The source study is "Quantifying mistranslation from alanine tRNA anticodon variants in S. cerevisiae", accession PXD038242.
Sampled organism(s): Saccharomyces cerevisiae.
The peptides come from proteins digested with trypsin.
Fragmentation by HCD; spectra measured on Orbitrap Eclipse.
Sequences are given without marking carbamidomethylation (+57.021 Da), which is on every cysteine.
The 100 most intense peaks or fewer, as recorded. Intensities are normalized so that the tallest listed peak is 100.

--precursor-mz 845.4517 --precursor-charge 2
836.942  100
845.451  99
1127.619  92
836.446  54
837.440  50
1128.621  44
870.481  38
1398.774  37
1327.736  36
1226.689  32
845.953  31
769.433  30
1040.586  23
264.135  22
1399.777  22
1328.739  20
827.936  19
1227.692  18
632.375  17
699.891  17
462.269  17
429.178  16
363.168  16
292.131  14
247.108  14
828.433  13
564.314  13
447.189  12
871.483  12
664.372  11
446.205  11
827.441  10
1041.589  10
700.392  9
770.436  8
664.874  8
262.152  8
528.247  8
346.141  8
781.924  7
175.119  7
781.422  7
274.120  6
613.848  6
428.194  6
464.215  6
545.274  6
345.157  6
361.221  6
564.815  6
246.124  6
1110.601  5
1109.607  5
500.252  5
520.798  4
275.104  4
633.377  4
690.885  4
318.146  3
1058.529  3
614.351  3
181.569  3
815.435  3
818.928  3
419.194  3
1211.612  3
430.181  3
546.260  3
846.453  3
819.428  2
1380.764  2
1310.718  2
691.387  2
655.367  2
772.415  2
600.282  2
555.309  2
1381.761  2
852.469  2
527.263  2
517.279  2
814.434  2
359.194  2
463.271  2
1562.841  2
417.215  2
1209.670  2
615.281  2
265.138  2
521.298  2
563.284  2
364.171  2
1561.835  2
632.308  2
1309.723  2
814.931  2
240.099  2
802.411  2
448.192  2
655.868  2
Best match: QYATVSK[+42.0106]THK[+42.0106]TVSR (90%)
Calculated monoisotopic mass: 1688.8846 Da | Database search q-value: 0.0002 | Observed mass: 1688.889 Da
Peaks accounted for: y1 = 175.119 | y2 = 262.152 | y3 = 361.221 | y4 = 462.269 | y5 = 632.375 | y6 = 769.433 | y7 = 870.481 | y8 = 1040.586 | y8^2+ = 520.798 | y9 = 1127.619 | y9^2+ = 564.314 | y10 = 1226.689 | y10^2+ = 613.848 | y11 = 1327.736 | y11^2+ = 664.372 | y12 = 1398.774 | y12^2+ = 699.891 | y13 = 1561.835 | y13^2+ = 781.422 | b2 = 292.131 | b3 = 363.168 | b4 = 464.215 | b5 = 563.284 | b9 = 1058.529 | y7-H2O = 852.469 | y9-H2O = 1109.607 | y9-NH3 = 1110.601 | y9-H2O^2+ = 555.309 | y10-NH3 = 1209.670 | y11-H2O = 1309.723 | y11-NH3 = 1310.718 | y11-H2O^2+ = 655.367 | y12-H2O = 1380.764 | y12-H2O^2+ = 690.885 | y13-H2O^2+ = 772.415 | b2-H2O = 274.120 | b2-NH3 = 275.104 | b3-H2O = 345.157 | b3-NH3 = 346.141 | b4-H2O = 446.205 | b4-NH3 = 447.189 | b5-H2O = 545.274 | b5-NH3 = 546.260 | b6-H2O = 632.308 | b7-H2O = 802.411 | b10-NH3 = 1211.612 | a2 = 264.135 | precursor-H2O^2+ = 836.446 | precursor-NH3^2+ = 836.942 | precursor^2+ = 845.451 | SK[+42.0106]T internal = 359.194 | a2 13C = 265.138 | b3 13C = 364.171 | b4-NH3 13C = 448.192 | y4 13C = 463.271 | y8^2+ 13C = 521.298 | y9^2+ 13C = 564.815 | y10^2+ 13C = 614.351 | y5 13C = 633.377 | y11-H2O^2+ 13C = 655.868 | y11^2+ 13C = 664.874 | y12-H2O^2+ 13C = 691.387 | y12^2+ 13C = 700.392 | y6 13C = 770.436 | y13^2+ 13C = 781.924 | precursor-NH3^2+ 13C = 837.440 | precursor^2+ 13C = 845.953 | precursor^2+ 13C2 = 846.453 | y7 13C = 871.483 | y8 13C = 1041.589 | y9 13C = 1128.621 | y10 13C = 1227.692 | y11 13C = 1328.739 | y12-H2O 13C = 1381.761 | y12 13C = 1399.777 | y13 13C = 1562.841